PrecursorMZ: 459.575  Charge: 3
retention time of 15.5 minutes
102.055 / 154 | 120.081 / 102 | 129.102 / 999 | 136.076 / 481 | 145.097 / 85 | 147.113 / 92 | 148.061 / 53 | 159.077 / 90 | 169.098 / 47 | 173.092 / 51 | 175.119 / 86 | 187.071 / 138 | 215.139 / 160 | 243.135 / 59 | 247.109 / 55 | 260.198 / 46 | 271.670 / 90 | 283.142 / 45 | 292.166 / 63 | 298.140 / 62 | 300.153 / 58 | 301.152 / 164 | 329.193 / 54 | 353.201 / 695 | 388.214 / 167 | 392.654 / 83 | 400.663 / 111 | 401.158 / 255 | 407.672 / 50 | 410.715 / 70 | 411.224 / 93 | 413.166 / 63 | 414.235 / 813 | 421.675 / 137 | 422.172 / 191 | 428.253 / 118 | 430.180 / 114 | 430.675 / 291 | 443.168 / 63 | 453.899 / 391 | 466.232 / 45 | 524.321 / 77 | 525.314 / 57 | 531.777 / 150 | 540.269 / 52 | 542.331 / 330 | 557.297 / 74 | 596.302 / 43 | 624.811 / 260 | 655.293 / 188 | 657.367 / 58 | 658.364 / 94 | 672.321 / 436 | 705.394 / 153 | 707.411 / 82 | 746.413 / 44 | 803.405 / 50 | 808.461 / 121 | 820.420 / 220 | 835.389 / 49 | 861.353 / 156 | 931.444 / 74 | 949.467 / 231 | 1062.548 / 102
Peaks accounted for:
imm. E: 102.055
y1-H2O: 129.102
imm. Y: 136.076
y1: 147.113
GE-CO internal: 159.077
b2-NH3: 169.098
GE internal: 187.071
EL-CO internal: 215.139
EL internal: 243.135
y5^2: 271.670
y3-H2O: 283.142
YK internal: 292.166
b3-NH3: 298.140
y3: 301.152
y6^2: 353.201
y7^2: 410.715
b4-NH3: 411.224
y4: 414.235
b4: 428.253
p-NH3^3: 453.899
y8-H2O^2: 466.232
y9^2: 531.777
b5-NH3: 540.269
y5: 542.331
b5: 557.297
y10^2: 596.302
y11^2: 624.811
b6-NH3: 655.293
b6: 672.321
y6: 705.394
y7: 820.420
b7: 835.389
y8: 949.467
y9: 1062.548
Call: KGELEDYKLN[-17.0265]GK [0.70]
Neutral mass: 1375.703 Da

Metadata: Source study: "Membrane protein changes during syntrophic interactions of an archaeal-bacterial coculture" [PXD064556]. Organisms in this study: Nitratidesulfovibrio vulgaris str. Hildenborough and Methanococcus maripaludis S2. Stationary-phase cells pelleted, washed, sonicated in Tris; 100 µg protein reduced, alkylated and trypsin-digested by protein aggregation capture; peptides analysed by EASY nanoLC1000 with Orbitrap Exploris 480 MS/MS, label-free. The sample: treatment: monoculture; material: whole cells; medium: CCMA medium, anaerobic, 37 °C; time: stationary phase. Peptides were generated by digestion with trypsin. Instrument used: Orbitrap Exploris 480. Fragmentation used: HCD.